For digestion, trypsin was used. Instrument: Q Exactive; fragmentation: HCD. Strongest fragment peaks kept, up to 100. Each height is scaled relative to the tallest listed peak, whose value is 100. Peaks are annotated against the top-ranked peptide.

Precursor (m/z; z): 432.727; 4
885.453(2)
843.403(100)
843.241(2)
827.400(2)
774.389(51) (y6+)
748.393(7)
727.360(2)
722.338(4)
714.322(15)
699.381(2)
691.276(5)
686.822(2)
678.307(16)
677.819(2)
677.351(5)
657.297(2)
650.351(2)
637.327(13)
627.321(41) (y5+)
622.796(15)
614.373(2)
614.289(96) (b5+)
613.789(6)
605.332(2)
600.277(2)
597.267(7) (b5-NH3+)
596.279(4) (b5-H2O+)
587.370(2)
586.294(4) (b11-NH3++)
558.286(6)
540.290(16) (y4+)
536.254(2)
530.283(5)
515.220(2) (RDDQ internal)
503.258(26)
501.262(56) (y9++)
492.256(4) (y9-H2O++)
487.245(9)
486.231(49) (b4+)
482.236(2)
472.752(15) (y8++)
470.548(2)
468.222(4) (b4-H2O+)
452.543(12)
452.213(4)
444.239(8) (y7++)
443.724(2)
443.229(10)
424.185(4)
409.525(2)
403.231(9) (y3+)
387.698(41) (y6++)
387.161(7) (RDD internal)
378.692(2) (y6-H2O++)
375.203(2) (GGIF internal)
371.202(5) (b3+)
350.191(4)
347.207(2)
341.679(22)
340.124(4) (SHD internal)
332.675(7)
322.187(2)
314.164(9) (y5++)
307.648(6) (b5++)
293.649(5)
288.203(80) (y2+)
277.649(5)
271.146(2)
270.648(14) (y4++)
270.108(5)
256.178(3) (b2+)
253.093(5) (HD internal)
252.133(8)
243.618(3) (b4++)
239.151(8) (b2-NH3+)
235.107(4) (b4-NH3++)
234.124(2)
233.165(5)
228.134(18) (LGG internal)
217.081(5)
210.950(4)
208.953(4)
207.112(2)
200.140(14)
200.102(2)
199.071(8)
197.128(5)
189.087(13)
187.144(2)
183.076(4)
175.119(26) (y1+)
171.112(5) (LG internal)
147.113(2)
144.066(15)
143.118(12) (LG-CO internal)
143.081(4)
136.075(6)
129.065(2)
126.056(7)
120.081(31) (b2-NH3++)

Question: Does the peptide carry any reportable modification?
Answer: No modification to report.

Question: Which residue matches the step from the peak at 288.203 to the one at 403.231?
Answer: Observed difference: 115.028. Matching residue: aspartate (D). Residue mass: 115.027.

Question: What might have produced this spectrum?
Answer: VRDDQLGGIFSHDIR (confident)
Further peaks fit a co-eluting peptide: DTAAQETEHAFAHFR [z=4] - 217.081 = b2+ | 322.187 = y2+ | 530.283 = y4+ | 677.351 = y5+ | 748.393 = y6+ | 885.453 = y7+